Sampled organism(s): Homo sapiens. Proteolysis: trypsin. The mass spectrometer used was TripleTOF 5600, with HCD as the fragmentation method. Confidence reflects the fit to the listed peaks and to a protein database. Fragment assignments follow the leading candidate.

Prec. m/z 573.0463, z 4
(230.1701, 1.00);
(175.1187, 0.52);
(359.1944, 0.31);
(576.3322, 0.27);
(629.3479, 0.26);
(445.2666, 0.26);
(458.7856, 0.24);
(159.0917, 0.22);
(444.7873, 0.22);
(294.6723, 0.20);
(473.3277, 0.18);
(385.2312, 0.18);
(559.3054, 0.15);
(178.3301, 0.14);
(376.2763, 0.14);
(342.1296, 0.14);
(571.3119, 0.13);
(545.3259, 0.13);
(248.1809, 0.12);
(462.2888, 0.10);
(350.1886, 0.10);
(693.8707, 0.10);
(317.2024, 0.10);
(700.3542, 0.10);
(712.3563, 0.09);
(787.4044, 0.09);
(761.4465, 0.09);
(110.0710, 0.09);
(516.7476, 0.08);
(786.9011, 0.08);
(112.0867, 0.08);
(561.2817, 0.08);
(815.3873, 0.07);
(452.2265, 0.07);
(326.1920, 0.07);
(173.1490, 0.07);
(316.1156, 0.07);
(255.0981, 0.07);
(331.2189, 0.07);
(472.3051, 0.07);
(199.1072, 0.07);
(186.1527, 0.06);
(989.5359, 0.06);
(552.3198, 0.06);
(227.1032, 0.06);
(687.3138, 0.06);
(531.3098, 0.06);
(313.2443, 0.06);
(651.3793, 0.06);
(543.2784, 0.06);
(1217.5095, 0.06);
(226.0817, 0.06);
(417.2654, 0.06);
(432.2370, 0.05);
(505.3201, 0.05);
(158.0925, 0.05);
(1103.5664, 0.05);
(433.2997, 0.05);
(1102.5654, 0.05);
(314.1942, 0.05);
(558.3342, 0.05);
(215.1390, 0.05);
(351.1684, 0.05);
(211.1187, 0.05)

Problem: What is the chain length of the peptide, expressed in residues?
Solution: Peptide length = 15 residues.

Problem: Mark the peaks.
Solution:
ion	m/z
cleaved tag	230.1701
y1	175.1187
y5 2+	359.1944
b7 2+	629.3479
b2	445.2666
b4 2+	458.7856
Imm-W	159.0917
y4 2+	294.6723
y3-NH3	385.2312
b3	559.3054
int PED	342.1296
y4-NH3	571.3119
y5-H2O 2+	350.1886
b8 2+	693.8707
b1	317.2024
y5-NH3	700.3542
b10 2+ isotope	787.4044
y8 2+	516.7476
b10 2+	786.9011
Imm-R-NH3	112.0867
y6-NH3	815.3873
y7 2+	452.2265
int DEA	316.1156
y2	331.2189
int PE-CO	199.1072
int PE	227.1032
y11 2+	687.3138
a3	531.3098
a2	417.2654
y1-NH3	158.0925
y2-NH3	314.1942

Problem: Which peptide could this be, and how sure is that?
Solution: [+229.1629]-SQNK[+229.1629]PEDEADEWARR
Conf.: confident

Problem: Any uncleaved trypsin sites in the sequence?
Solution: Missed sites: 1, after R14.

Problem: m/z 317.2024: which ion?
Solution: The annotation at m/z 317.2024 is b1, which stands for the first residue (S), charge 1+.